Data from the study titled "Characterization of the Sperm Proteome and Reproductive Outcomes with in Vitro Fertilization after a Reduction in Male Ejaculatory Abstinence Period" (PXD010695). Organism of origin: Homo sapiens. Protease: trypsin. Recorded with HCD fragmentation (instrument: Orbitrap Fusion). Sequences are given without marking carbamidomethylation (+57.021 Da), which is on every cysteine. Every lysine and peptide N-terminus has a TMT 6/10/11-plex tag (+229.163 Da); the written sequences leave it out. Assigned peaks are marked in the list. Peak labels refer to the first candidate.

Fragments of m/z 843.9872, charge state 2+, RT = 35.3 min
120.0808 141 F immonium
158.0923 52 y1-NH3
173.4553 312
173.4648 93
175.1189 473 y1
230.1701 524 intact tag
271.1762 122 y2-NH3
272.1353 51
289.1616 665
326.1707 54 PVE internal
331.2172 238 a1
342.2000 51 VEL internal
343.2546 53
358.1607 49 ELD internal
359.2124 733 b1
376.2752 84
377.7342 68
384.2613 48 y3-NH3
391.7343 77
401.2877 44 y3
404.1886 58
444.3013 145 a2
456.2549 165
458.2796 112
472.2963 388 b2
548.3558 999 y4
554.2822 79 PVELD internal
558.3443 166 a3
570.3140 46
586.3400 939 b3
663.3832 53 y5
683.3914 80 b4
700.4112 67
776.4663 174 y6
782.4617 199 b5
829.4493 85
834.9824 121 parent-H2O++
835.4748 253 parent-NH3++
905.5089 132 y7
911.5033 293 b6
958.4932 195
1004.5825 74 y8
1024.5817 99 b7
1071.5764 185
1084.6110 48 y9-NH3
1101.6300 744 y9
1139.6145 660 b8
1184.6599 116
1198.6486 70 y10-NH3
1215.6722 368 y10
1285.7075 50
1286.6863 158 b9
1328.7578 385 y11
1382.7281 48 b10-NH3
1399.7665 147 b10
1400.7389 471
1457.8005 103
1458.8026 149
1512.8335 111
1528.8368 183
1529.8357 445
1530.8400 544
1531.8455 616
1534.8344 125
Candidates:
1) ELNPVELDFLLR: 99%
Mods: only the fixed ones
Formula: C75[13C]4H128N17[15N]O22
Calculated monoisotopic mass: 1685.9555 Da
Explained intensity: 64%
Cleavages seen: 11 of 11
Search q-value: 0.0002
Protein: Dynein axonemal heavy chain 17 (DNAH17, Q9UFH2)
Position in protein: 3744-3755